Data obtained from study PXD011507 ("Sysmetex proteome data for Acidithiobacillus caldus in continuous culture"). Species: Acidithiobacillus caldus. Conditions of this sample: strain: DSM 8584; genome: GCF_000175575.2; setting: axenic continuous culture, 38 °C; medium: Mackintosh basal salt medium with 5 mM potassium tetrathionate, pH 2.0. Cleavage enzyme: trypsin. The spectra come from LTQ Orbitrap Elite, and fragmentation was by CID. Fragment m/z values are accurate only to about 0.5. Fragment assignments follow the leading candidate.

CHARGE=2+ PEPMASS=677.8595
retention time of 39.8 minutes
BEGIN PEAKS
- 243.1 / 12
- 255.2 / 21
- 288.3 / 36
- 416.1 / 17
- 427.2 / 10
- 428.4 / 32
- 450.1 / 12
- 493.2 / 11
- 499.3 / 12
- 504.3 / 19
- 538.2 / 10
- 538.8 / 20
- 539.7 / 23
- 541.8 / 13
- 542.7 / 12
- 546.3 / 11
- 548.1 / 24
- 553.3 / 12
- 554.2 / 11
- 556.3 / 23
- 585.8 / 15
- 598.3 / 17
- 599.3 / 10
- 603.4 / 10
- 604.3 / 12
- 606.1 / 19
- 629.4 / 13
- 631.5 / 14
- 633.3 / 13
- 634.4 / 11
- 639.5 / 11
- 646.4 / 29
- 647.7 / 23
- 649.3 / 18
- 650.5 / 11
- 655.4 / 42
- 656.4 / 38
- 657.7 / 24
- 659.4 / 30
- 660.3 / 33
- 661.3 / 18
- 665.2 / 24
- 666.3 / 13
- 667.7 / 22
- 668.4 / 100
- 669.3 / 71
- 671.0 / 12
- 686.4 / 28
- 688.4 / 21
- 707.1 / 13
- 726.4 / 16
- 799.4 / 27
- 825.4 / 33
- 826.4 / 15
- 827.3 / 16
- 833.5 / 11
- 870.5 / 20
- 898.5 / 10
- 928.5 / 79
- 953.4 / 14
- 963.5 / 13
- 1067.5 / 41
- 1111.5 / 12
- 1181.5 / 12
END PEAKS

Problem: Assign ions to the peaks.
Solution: y2 at 288.3 | y5 at 629.4 | y6 at 686.4 | y7 at 799.4 | y8 at 870.5 | y9(2+) at 504.3 | y10(2+) at 539.7 | b5 at 556.3 | b7 at 726.4 | b10 at 1067.5 | p-H2O(2+) at 668.4

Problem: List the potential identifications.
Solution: YLAHALGPEDIR
Posterior probability: 0.99

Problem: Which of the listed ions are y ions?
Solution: y2, y5, y6, y7, y8, y9 and y10.

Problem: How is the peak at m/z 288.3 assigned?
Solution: The peak at m/z 288.3 is assigned to y2, which represents the last 2 residues (IR), charge 1+.

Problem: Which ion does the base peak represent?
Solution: m/z: 668.4 | Ion: p-H2O(2+) | Description: the whole peptide after loss of water